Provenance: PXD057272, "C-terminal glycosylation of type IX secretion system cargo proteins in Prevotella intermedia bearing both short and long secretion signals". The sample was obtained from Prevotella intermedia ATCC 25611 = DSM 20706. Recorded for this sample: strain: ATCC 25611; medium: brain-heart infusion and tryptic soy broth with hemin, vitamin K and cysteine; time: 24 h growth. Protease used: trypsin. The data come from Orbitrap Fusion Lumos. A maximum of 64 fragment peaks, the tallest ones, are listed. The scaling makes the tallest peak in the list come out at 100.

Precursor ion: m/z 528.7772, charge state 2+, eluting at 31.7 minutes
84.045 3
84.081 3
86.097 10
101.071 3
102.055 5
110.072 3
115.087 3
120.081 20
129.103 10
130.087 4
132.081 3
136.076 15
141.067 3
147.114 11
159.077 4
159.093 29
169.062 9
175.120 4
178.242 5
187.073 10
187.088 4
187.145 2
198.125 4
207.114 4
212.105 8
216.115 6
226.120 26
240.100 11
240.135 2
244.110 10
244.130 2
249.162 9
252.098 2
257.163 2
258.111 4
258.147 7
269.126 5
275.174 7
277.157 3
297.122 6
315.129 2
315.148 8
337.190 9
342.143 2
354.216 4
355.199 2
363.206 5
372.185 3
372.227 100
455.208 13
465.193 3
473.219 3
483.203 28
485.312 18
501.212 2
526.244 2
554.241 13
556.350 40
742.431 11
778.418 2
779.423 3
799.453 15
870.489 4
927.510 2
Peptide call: EGAGWALPQK - secure, 99%
PTMs: none
Precursor mass error: -0.1 ppm
Share of listed intensity explained: 77%
Bonds covered: 9 of 9
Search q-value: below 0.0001
Precursor neutral mass: 1055.540 Da
Stretches of unproven order: none
Interpreted peaks:
84.045 3 immonium E-H2O
84.081 3 immonium K-NH3
86.097 10 immonium L/I
101.071 3 immonium Q
102.055 5 a1+
110.072 3 unassigned
115.087 3 unassigned
120.081 20 unassigned
129.103 10 y1-H2O+
130.087 4 y1-NH3+
132.081 3 unassigned
136.076 15 unassigned
141.067 3 unassigned
147.114 11 y1+
159.077 4 a2+
159.093 29 immonium W
169.062 9 b2-H2O+
175.120 4 unassigned
178.242 5 unassigned
187.073 10 b2+
187.088 4 unassigned
187.145 2 unassigned
198.125 4 int(PQ-CO)
207.114 4 unassigned
212.105 8 unassigned
216.115 6 int(GW-CO)
226.120 26 int(PQ)
240.100 11 b3-H2O+
240.135 2 unassigned
244.110 10 int(GW)
244.130 2 unassigned
249.162 9 unassigned
252.098 2 unassigned
257.163 2 y2-H2O+
258.111 4 b3+
258.147 7 y2-NH3+
269.126 5 unassigned
275.174 7 y2+
277.157 3 unassigned
297.122 6 b4-H2O+
315.129 2 b4+
315.148 8 int(AGW)
337.190 9 unassigned
342.143 2 unassigned
354.216 4 y3-H2O+
355.199 2 y3-NH3+
363.206 5 y6-NH3++
372.185 3 unassigned
372.227 100 y3+
455.208 13 unassigned
465.193 3 unassigned
473.219 3 a5+
483.203 28 b5-H2O+
485.312 18 y4+
501.212 2 b5+
526.244 2 unassigned
554.241 13 b6-H2O+
556.350 40 y5+
742.431 11 y6+
778.418 2 unassigned
779.423 3 unassigned
799.453 15 y7+
870.489 4 y8+
927.510 2 y9+